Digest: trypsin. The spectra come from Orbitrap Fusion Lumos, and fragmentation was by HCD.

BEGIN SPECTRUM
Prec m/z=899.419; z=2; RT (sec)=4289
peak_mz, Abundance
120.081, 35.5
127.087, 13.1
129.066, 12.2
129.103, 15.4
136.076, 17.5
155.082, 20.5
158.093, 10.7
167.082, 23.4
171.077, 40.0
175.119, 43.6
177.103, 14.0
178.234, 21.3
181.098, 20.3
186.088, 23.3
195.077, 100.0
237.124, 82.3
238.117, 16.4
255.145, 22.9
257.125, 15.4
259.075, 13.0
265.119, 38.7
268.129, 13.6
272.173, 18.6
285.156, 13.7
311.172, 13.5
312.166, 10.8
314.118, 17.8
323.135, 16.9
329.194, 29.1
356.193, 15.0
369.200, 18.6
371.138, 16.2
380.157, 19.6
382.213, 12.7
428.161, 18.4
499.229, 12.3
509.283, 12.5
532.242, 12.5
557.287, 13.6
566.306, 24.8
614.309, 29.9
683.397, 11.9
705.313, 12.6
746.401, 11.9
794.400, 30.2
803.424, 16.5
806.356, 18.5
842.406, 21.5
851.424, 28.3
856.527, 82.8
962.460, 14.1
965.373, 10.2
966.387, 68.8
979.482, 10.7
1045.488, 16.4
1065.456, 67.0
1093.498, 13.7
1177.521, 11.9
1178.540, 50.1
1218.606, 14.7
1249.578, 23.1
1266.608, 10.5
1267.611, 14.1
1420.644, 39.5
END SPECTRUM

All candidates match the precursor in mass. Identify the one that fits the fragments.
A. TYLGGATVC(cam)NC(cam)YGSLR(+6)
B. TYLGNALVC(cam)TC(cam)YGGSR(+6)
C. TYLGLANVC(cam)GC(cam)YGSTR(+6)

B, namely TYLGNALVC(cam)TC(cam)YGGSR(+6). Ion types: b and y; matched: 2 for A, 9 for B and 5 for C.

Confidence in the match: 0.99
Ion assignments:
y4 382.213
y6 +C(cam)Y 705.313
y7 +T 806.356
y8 +C(cam) 966.387
y9 +V 1065.456
y10 +L 1178.540
y11 +A 1249.578
y13 +GN 1420.644
b2 +TY 265.119
b5-NH3 532.242
a2 237.124
int LGN 285.156
int LGNA 356.193
imm Y 136.076